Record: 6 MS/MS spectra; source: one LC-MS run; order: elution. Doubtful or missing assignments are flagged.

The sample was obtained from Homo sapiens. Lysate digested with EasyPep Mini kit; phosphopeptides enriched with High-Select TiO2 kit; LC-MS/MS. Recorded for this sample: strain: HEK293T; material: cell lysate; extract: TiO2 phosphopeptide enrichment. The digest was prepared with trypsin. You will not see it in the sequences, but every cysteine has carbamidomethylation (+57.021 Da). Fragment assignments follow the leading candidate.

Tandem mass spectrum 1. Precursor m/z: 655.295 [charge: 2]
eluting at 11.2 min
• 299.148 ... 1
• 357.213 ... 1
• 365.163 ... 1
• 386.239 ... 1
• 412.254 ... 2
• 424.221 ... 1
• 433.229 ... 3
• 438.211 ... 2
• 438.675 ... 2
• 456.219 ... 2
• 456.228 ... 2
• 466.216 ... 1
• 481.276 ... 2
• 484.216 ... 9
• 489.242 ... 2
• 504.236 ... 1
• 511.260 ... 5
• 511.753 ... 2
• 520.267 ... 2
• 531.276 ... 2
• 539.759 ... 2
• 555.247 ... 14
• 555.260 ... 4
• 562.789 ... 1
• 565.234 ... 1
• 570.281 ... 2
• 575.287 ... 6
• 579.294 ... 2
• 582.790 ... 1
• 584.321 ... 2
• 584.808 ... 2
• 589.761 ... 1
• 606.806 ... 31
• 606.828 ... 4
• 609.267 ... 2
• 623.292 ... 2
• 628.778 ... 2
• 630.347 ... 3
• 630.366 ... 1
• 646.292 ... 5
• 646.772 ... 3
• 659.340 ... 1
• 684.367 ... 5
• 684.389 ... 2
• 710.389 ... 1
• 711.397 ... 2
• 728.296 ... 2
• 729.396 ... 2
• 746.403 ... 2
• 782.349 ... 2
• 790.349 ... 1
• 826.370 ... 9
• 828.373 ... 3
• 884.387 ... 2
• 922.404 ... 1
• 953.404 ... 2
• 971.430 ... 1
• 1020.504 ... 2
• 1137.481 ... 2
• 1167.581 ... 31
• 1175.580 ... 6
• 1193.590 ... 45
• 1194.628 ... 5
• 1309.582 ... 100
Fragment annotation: 365.163: y6^2; 826.370: y7 +P; 1137.481: y10 +SSH; 484.216: b5; 782.349: b8 +PNS; 433.229: y8-98^2; 520.267: y10-98^2; 456.219: a5; 646.292: precursor-18^2; 646.772: precursor-17^2; 1309.582: precursor
Plausible peptides:
1) ATSSHPNSTS[Phospho]LK	0.50
2) ATSSHPNST[Phospho]SLK	0.35
3) ATSSHPNS[Phospho]TSLK	0.05
The site of the modification is ambiguous.
From protein: E3 ubiquitin/ISG15 ligase TRIM25 (TRIM25, Q14258)

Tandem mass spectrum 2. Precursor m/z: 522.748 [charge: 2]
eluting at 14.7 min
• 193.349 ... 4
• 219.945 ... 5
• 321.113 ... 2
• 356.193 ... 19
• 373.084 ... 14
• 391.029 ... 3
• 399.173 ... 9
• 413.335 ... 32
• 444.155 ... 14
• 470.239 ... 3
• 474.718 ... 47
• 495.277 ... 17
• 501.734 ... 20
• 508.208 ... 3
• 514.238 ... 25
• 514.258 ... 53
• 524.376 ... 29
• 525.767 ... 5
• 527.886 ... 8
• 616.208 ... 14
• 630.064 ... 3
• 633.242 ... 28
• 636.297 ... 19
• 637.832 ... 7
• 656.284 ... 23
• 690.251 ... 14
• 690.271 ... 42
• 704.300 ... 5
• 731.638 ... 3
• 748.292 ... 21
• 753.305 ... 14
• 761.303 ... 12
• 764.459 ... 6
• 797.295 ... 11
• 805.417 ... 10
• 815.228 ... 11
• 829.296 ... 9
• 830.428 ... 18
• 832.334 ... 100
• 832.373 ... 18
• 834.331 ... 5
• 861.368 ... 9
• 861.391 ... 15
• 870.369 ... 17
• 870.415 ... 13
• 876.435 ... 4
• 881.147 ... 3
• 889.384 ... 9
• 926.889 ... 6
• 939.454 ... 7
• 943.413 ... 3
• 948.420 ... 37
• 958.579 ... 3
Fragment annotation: 633.242: y4; 690.251: y5 +G; 761.303: y6 +A; 832.334: y7 +A; 870.369: b8; 616.208: y4-17; 514.238: precursor-17^2
Plausible peptides:
1) LVAAGSY[Phospho]QR	0.98
Explained intensity: 25%
From protein: Polyamine-modulated factor 1 (PMF1, Q6P1K2)

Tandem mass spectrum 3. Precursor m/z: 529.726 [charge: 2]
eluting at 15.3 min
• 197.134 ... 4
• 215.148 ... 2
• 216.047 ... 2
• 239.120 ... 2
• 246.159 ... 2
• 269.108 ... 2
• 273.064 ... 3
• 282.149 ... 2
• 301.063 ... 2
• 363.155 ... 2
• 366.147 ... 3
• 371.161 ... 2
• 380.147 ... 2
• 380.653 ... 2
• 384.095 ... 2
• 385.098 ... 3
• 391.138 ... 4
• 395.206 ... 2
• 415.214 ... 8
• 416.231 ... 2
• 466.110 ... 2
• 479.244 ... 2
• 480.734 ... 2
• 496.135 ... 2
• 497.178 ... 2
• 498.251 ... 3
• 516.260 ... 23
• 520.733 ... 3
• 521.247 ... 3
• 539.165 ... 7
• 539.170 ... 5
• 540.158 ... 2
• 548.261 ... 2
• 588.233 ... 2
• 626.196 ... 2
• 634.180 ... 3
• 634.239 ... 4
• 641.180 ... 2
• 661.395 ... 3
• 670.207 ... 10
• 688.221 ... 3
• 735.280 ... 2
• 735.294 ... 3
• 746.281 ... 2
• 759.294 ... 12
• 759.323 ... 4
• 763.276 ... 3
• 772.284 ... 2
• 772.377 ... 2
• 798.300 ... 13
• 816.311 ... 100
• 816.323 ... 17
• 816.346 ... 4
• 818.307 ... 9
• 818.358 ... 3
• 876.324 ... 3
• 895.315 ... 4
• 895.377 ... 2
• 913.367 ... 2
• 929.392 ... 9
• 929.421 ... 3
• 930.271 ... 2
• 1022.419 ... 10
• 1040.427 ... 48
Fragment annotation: 415.214: y3 +HMK; 516.260: y4 +T; 759.294: y5 +Y[Phospho]; 380.147: y5^2; 816.311: y6 +G; 929.392: y7 +I; 498.251: y4-18; 798.300: y6-18; 282.149: b3-18; 763.276: b6-18; 480.734: precursor-98^2; 269.108: int HM; 539.165: int GY[Phospho]TH
Plausible peptides:
1) EIGY[Phospho]THMK	0.99
Explained intensity: 47%
From protein: Replication factor C subunit 2 (RFC2, P35250)

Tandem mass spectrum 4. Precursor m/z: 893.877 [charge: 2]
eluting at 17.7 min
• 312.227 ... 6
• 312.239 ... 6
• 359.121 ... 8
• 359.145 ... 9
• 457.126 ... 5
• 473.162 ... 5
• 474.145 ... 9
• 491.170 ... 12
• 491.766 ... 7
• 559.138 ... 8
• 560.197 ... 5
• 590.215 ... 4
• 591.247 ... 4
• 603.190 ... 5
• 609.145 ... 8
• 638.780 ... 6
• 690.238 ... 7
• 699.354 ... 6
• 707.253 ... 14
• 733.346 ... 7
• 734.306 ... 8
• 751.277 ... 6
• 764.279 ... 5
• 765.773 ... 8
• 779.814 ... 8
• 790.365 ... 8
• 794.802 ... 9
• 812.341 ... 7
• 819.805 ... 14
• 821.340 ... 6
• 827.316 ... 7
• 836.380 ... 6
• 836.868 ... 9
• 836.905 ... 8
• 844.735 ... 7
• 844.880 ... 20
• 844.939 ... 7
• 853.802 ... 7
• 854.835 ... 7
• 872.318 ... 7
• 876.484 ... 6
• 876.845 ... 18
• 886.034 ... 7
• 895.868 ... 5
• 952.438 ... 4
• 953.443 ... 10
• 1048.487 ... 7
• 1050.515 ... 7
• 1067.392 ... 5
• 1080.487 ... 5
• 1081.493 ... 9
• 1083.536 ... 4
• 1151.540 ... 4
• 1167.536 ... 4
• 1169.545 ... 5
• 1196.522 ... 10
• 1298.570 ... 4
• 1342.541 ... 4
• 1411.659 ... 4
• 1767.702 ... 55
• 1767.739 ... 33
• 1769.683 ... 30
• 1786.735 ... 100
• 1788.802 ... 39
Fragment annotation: 491.170: y4; 707.253: y6 +SE; 794.802: y13^2; 312.227: b3 +VVL; 952.438: b8; 1080.487: b9 +Q; 1167.536: b10 +S; 359.121: y3-17; 473.162: y4-18; 474.145: y4-17; 603.190: y5-17; 491.766: b9-98^2; 844.880: precursor-98^2; 1786.735: precursor
Plausible peptides:
1) VVLKSDT[Phospho]EQSEDNNE	0.55
2) VVLKS[Phospho]DTEQSEDNNE	0.35
The site of the modification is ambiguous.
From protein: Ankyrin-2 (ANK2, Q01484)

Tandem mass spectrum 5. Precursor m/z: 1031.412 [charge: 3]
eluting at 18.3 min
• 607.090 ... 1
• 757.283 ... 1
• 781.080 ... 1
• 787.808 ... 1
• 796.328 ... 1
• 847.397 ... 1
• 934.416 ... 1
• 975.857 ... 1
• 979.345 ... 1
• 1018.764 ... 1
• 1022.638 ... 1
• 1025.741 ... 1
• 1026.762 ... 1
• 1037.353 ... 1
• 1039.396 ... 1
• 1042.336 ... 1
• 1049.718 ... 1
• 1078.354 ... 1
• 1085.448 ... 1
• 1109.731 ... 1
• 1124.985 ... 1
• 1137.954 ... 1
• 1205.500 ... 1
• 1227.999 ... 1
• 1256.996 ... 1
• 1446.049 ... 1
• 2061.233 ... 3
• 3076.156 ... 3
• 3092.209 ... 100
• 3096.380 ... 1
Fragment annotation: 934.416: y21^2; 1446.049: y31^2; 1025.741: precursor-17^3; 3092.209: precursor
Plausible peptides:
1) SGGNSY[Phospho]GSGGASYNPGSHGGYGGGSGGGSSYQGK	0.15
2) SGGNSYGSGGASY[Phospho]NPGSHGGYGGGSGGGSSYQGK	0.10
3) SGGNSYGSGGASYNPGSHGGY[Phospho]GGGSGGGSSYQGK	0.05
The site of the modification is ambiguous.

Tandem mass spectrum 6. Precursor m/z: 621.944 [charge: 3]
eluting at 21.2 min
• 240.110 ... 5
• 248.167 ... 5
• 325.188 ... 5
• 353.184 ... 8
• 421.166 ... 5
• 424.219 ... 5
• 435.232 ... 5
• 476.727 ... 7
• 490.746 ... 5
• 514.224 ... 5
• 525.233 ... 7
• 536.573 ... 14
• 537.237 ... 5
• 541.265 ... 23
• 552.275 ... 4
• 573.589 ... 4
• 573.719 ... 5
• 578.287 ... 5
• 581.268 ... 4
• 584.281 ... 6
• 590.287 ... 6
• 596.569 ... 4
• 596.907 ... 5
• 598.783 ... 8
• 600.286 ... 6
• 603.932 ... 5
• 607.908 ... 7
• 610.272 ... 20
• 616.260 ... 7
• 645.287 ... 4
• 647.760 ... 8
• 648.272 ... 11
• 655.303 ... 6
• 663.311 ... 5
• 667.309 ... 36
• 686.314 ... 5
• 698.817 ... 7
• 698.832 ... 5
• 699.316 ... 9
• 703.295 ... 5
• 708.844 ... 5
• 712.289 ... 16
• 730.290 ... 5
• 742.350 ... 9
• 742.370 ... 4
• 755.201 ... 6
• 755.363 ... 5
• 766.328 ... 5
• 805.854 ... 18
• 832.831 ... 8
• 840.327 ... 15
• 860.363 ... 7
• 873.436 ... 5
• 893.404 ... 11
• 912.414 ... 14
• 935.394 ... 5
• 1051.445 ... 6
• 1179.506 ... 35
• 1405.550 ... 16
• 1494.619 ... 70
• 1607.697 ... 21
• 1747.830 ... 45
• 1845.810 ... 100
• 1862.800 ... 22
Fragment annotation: 840.327: y7; 1179.506: y10 +PEL; 647.760: y11^2 +D; 712.289: y12^2 +E; 1494.619: y13 +A; 1607.697: y14 +I; 536.573: y14^3; 742.350: y7-98; 935.394: y8-18; 541.265: y10-98^2; 598.783: y11-98^2; 1405.550: y12-18; 663.311: y12-98^2; 703.295: y12-18^2; 698.817: y13-98^2; 755.363: y14-98^2; 353.184: b3-17; 424.219: b4-17; 552.275: b5-18; 667.309: b6-18; 893.404: b8-18; 616.260: precursor-17^3; 699.316: y13-98^2 isotope
Plausible peptides:
1) QQIAEDPELTHS[Phospho]SSNK	0.35
2) QQIAEDPELTHSS[Phospho]SNK	0.25
3) QQIAEDPELT[Phospho]HSSSNK	0.20
4) QQIAEDPELTHSSS[Phospho]NK	0.10
The site of the modification is ambiguous.
From protein: Ras-related protein Rab-23 (RAB23, Q9ULC3)